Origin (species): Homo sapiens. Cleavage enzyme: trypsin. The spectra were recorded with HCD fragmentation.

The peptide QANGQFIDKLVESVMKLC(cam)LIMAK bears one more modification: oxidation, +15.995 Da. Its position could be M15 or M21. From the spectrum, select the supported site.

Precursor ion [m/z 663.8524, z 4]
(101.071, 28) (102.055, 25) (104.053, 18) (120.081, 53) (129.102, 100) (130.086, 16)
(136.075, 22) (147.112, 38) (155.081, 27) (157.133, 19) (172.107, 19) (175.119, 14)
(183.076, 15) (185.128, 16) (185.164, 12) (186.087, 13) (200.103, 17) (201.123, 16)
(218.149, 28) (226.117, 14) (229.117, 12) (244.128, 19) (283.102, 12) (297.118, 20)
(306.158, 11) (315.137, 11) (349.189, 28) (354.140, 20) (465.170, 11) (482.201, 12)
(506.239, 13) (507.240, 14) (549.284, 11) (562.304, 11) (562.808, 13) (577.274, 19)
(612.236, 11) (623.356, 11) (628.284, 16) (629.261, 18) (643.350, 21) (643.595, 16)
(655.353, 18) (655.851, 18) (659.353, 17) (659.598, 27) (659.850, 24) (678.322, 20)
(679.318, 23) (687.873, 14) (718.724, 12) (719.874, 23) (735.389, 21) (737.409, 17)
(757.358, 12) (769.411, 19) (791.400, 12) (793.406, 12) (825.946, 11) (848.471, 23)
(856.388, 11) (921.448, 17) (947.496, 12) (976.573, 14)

M15 is the site: QANGQFIDKLVESVM(ox)KLC(cam)LIMAK. Evidence: y3 at 349.189, y6 at 735.389 and y7 at 848.471. Fits M15. Does not fit M21.

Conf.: 99%
Peak labels: 101.071 [a1], 102.055 [immonium E], 104.053 [immonium M], 120.081 [immonium F], 129.102 [y1-H2O], 130.086 [y1-NH3], 147.112 [y1], 172.107 [a2], 183.076 [b2-NH3], 186.087 [int(AN)], 200.103 [b2], 201.123 [y2-NH3], 218.149 [y2], 229.117 [int(ID)], 244.128 [int(DK)], 297.118 [b3-NH3], 349.189 [y3], 354.140 [b4-NH3], 482.201 [b5-NH3], 549.284 [b10-H2O++], 562.304 [y9++], 562.808 [y9++ 13C], 623.356 [y11-CH4SO++], 628.284 [b6-H2O], 629.261 [b6-NH3], 655.353 [y11++], 655.851 [y11++ 13C], 659.353 [precursor-H2O++++], 659.598 [precursor-NH3++++], 659.850 [precursor-NH3++++ 13C], 687.873 [y12-CH4SO++], 718.724 [y18+++], 719.874 [y12++], 735.389 [y6], 737.409 [y13-CH4SO++], 769.411 [y13++], 825.946 [y14++], 848.471 [y7], 856.388 [b8-H2O], 976.573 [y8]